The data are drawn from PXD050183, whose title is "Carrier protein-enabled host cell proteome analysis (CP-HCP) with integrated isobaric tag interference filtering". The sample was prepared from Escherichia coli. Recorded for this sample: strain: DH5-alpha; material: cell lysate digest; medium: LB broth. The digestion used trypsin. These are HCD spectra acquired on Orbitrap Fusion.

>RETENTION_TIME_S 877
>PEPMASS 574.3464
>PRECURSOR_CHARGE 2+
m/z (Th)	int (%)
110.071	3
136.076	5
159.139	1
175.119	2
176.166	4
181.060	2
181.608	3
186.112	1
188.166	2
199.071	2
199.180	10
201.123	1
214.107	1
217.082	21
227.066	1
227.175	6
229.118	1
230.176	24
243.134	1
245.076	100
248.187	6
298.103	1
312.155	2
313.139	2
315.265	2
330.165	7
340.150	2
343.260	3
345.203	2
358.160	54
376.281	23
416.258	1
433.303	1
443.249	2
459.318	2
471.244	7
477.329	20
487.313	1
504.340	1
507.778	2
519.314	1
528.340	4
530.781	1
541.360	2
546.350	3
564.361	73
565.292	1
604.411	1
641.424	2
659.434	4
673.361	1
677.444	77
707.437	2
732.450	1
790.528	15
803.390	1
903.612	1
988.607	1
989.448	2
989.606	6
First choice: DELIISTK(tmt)
ID confidence: 0.99
Elemental formula: C48[13C]4H91N10[15N]O17
Calculated monoisotopic mass: 1146.6699 Da
Order not shown by the fragments: D1-E2
Fragment annotation:
| m/z | ion |
|---|---|
| 376.281 | y1 |
| 477.329 | y2 |
| 564.361 | y3 |
| 677.444 | y4 |
| 790.528 | y5 |
| 903.612 | y6 |
| 245.076 | b2 |
| 358.160 | b3 |
| 471.244 | b4 |
| 459.318 | y2-H2O |
| 546.350 | y3-H2O |
| 659.434 | y4-H2O |
| 227.066 | b2-H2O |
| 340.150 | b3-H2O |
| 217.082 | a2 |
| 330.165 | a3 |
| 443.249 | a4 |
| 199.180 | LI-CO internal |
| 201.123 | IS internal |
| 227.175 | LI internal |
| 243.134 | EL internal |